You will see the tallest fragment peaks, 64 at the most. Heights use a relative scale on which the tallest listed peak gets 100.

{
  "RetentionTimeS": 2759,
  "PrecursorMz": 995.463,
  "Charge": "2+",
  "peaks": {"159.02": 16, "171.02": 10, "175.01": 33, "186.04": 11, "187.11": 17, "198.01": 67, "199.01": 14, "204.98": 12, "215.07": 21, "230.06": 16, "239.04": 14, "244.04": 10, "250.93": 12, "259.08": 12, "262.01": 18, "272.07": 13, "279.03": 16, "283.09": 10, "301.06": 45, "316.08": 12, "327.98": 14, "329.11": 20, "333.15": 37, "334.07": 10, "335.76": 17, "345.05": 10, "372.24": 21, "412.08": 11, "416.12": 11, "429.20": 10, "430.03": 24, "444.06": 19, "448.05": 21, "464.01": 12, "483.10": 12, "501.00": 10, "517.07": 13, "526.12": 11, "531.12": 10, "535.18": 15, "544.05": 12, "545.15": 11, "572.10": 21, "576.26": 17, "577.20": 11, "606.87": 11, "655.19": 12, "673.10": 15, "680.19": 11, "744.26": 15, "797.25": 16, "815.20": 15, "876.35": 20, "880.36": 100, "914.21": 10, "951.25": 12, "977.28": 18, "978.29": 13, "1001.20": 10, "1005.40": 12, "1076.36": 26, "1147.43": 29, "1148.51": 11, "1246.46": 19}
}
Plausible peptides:
1. MM(ox)GGTSYVAAEGKDKDWK	0.55
2. M(ox)MGGTSYVAAEGKDKDWK	0.45
Source protein: Flagellin D (flaD, P0C6C6)
Residues: 170-187
Precursor neutral mass: 1988.911 Da
Interpreted peaks, taking the likeliest candidate: {"333.15": "y2", "1147.43": "y10", "1076.36": "y9", "448.05": "y3", "876.35": "y7", "1246.46": "y11", "576.26": "y4", "279.03": "b2", "159.02": "immonium W", "744.26": "b7", "815.20": "a8", "1005.40": "y8", "316.08": "y2-NH3", "250.93": "a2", "1148.51": "y10 iso1", "914.21": "b9"}

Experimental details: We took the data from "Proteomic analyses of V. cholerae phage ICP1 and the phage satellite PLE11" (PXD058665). Species in the dataset: Vibrio cholerae O1 biovar El Tor str. N16961 and Vibrio phage ICP1_2006_E. Sample conditions: strain: ICP1_2006_Dha_E deltaCRISPR deltacas2-3; material: purified ICP1 virions; genotype: PLE-negative host; treatment: infection with ICP1_2006_Dha_E deltaCRISPR deltacas2-3 at MOI 2.5. Cleavage enzyme: trypsin. MS instrument: Orbitrap Fusion Lumos | fragmentation: HCD. Fragment tolerance: 0.5 m/z.